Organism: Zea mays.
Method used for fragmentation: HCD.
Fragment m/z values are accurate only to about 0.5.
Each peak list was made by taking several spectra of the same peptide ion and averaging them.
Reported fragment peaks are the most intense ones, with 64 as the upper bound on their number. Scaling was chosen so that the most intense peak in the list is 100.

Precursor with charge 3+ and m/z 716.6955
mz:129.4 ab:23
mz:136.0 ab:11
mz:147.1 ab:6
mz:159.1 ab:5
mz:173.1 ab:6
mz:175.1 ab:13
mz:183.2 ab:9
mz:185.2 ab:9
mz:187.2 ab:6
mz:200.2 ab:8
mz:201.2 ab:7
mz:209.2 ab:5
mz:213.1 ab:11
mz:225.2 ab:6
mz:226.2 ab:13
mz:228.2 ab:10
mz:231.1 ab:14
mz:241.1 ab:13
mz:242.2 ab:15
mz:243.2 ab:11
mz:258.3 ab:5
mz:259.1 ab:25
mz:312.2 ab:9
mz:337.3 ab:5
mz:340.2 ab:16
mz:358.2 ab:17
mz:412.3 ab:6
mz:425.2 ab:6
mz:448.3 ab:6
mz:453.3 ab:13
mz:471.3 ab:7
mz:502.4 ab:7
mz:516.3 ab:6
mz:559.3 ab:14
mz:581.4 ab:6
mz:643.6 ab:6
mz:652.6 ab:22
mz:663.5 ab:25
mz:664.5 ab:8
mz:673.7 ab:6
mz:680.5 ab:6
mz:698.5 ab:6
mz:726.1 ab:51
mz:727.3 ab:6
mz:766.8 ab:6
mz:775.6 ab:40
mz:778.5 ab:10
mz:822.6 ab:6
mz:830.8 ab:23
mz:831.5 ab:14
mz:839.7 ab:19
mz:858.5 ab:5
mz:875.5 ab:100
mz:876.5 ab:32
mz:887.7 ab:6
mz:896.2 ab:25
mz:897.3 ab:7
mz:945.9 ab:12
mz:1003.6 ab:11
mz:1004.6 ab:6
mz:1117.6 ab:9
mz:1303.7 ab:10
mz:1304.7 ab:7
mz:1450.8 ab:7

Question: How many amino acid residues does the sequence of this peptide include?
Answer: It has 19 residues.

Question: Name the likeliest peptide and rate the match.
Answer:
1. EEVLQVFGENKPDFNGVAR 0.99

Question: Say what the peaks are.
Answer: y(3)^2 = 173.1, y(1) = 175.1, y(2)-H2O = 228.2, a(2) = 231.1, b(2)-H2O = 241.1, b(2) = 259.1, b(3)-H2O = 340.2, b(3) = 358.2, b(4)-H2O = 453.3, b(4) = 471.3, y(9)^2 = 502.4, y(10)^2 = 559.3, b(5)-H2O = 581.4, y(12)^2 = 652.6, y(6) = 663.5, y(6) 13C = 664.5, b(6)-H2O = 680.5, b(6) = 698.5, y(13)^2 = 726.1, y(14)^2 = 775.6, y(7) = 778.5, y(15)^2 = 839.7, y(8)-NH3 = 858.5, y(8) = 875.5, y(8) 13C = 876.5, y(16)^2 = 896.2, y(17)^2 = 945.9, y(9) = 1003.6, y(9) 13C = 1004.6, y(10) = 1117.6, y(12) = 1303.7, y(12) 13C = 1304.7, y(13) = 1450.8

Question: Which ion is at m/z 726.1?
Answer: m/z 726.1 is y(13)^2: the last 13 residues (FGENKPDFNGVAR), charge 2+.

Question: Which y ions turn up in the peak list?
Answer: y1, y3, y6, y7, y8, y9, y10, y12, y13, y14, y15, y16 and y17.

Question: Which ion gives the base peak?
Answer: Assignment for m/z 875.5: y(8), i.e. the last 8 residues (PDFNGVAR), charge 1+.

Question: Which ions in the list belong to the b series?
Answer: b2, b3, b4 and b6.